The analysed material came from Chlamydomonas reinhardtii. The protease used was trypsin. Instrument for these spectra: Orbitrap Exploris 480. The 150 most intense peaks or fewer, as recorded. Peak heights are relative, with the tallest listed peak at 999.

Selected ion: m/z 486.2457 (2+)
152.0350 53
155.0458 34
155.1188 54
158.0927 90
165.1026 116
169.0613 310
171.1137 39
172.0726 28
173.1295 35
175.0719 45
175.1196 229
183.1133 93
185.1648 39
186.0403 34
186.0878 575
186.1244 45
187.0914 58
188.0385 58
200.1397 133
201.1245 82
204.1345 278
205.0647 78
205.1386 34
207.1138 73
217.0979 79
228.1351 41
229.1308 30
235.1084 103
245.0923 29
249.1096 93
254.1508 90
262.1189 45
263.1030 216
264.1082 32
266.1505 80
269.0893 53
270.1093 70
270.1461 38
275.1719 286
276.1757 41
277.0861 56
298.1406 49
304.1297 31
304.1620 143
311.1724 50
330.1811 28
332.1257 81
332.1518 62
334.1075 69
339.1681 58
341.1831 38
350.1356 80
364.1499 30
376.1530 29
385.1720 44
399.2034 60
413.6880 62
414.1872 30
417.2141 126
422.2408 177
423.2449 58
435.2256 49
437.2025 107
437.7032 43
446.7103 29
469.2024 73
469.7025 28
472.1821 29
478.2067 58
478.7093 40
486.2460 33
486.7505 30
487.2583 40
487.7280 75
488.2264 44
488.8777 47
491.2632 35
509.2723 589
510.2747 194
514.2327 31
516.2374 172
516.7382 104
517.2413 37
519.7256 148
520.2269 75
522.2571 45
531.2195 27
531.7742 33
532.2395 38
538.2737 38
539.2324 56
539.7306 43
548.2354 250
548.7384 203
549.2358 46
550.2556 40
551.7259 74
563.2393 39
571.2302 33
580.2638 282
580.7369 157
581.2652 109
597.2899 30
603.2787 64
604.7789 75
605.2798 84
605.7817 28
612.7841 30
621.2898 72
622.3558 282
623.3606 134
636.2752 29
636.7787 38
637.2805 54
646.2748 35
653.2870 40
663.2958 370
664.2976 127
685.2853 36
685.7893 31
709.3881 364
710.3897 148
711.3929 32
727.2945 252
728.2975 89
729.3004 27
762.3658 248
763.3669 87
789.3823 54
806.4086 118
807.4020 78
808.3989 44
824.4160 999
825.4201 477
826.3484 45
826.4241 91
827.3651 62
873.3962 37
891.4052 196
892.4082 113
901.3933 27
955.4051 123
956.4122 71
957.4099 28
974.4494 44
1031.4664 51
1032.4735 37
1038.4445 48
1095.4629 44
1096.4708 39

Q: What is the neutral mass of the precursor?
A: Evaluating 2 × (m/z − 1.00728) gives 970.477 Da.

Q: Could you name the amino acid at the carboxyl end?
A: The residue is lysine (K).

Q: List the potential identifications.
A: FN[+0.9840]SISFAGK
Estimated probability: 0.99
Other contenders: n/a

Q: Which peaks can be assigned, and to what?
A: 186.12 (y2-H2O+), 204.13 (y2+), 205.14 (y2+ 13C), 235.11 (a2+), 245.09 (b2-H2O+), 263.10 (b2+), 264.11 (b2+ 13C), 275.17 (y3+), 276.18 (y3+ 13C), 332.13 (b3-H2O+), 350.14 (b3+), 422.24 (y4+), 423.24 (y4+ 13C), 435.23 (int SISF), 486.25 (p++), 486.75 (p++ 13C), 491.26 (y5-H2O+), 509.27 (y5+), 510.27 (y5+ 13C), 522.26 (a5+), 532.24 (b5-H2O+), 550.26 (b5+), 622.36 (y6+), 623.36 (y6+ 13C), 709.39 (y7+), 710.39 (y7+ 13C), 711.39 (y7+ 13C2), 806.41 (y8-H2O+), 824.42 (y8+), 825.42 (y8+ 13C), 826.42 (y8+ 13C2)

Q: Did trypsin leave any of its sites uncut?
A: Zero missed sites.